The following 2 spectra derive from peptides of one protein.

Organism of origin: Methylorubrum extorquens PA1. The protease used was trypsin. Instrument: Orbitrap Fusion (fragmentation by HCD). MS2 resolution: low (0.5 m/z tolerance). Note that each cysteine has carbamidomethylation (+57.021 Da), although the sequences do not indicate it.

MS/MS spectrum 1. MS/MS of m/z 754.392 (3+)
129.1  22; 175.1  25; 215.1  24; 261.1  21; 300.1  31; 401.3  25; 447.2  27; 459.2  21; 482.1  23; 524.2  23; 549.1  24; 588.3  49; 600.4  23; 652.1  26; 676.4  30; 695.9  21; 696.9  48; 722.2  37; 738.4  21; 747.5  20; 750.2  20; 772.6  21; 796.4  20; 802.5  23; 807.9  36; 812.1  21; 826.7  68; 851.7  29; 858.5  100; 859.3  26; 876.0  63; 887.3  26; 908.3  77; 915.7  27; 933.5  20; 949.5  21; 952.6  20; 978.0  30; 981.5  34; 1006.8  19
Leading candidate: ADIFVTATGNKDIITIEHM(ox)R (high)
What each peak is: y_1+ (175.1), b_3+ (300.1), b_4+ (447.2), y_3+ (459.2), y_4+ (588.3), y_12++ (722.2), y_6+ (802.5), y_14++ (807.9), y_15++ (858.5), y_16++ (908.3), y_7+ (915.7), y_17++ (981.5)

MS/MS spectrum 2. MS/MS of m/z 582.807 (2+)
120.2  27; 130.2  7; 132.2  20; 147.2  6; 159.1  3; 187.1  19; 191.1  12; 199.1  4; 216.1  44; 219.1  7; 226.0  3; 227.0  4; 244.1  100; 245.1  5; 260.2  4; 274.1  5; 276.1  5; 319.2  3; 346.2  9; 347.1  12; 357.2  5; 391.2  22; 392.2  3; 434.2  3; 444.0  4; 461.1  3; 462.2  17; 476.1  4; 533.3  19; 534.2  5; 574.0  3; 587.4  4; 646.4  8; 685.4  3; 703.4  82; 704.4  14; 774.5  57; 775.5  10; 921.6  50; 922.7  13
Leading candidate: GWFAGLADSIK (high)
What each peak is: imm F (120.2), y_1-NH3+ (130.2), y_1+ (147.2), imm W (159.1), a_2+ (216.1), b_2-H2O+ (226.0), b_2+ (244.1), y_2+ (260.2), y_3+ (347.1), b_3+ (391.2), b_3+ isotope (392.2), a_4+ (434.2), b_4+ or y_4+ (462.2), y_5+ (533.3), y_5+ isotope (534.2), p-H2O++ (574.0), y_6+ (646.4), y_7+ (703.4), y_7+ isotope (704.4), y_8+ (774.5), y_8+ isotope (775.5), y_9+ (921.6), y_9+ isotope (922.7)

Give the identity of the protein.
Adenosylhomocysteinase (ahcY, A9VYP7).

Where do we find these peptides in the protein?
GWFAGLADSIK (179-189), ADIFVTATGNKDIITIEHMR (307-326).

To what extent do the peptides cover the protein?
Coverage 7% (31/468 residues).